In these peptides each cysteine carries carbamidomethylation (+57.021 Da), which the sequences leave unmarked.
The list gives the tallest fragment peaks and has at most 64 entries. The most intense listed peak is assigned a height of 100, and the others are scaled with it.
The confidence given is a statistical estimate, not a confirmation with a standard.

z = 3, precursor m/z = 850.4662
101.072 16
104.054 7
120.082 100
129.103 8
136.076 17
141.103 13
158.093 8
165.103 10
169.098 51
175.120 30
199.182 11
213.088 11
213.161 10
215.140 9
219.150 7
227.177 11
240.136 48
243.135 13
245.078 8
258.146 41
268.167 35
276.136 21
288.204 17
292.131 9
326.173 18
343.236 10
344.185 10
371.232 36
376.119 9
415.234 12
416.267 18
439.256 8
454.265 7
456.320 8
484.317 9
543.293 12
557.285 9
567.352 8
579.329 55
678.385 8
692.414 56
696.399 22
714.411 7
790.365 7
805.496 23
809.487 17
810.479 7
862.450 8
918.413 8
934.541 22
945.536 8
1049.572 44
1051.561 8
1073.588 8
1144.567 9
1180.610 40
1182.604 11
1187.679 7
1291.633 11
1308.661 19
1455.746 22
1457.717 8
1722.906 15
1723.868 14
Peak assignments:
175.120  y1 +R
288.204  y2 +L
416.267  y3 +Q
579.329  y4 +Y
692.414  y5 +I
805.496  y6 +I
934.541  y7 +E
1049.572  y8 +D
1180.610  y9 +M
1308.661  y10 +Q
1455.746  y11 +F
1722.906  y14 +PAV
258.146  b3 +ASV
371.232  b4 +L
484.317  b5 +I
714.411  b7 +ET
158.093  y1-NH3
1291.633  y10-NH3
240.136  b3-H2O
696.399  b7-H2O
809.487  b8-H2O
343.236  a4
456.320  a5
141.103  PA-CO internal
169.098  PA internal
199.182  LI-CO internal
213.161  VL internal
215.140  TI internal
227.177  LI internal
243.135  IE internal
245.078  DE internal
268.167  PAV internal
276.136  FQ internal
292.131  YQ internal
326.173  IET-H2O internal
344.185  IET internal
376.119  MDE internal
415.234  PAVF internal
543.293  PAVFQ internal
101.072  Q immonium
104.054  M immonium
120.082  F immonium
136.076  Y immonium
Leading candidate: ASVLIETIPAVFQMDEIIYQLR - 99%
PTMs: none; Chemical formula: C117H189N27O34S; Calculated mass: 2548.3611 Da; Precursor error: +6.1 ppm; Intensity explained: 84%; Protein: Malate synthase (MLS1, Q5APD2); Residues: 253-274; Order taken from the database: A1-V3, E6-T7, P9-V11

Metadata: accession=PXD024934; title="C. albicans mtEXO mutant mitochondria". Organism(s): Candida albicans. Recorded for this sample: material: isolated mitochondria; extract: FASP trypsin digest. Digest: trypsin. MS2 spectra: HCD, acquired on LTQ Orbitrap Elite.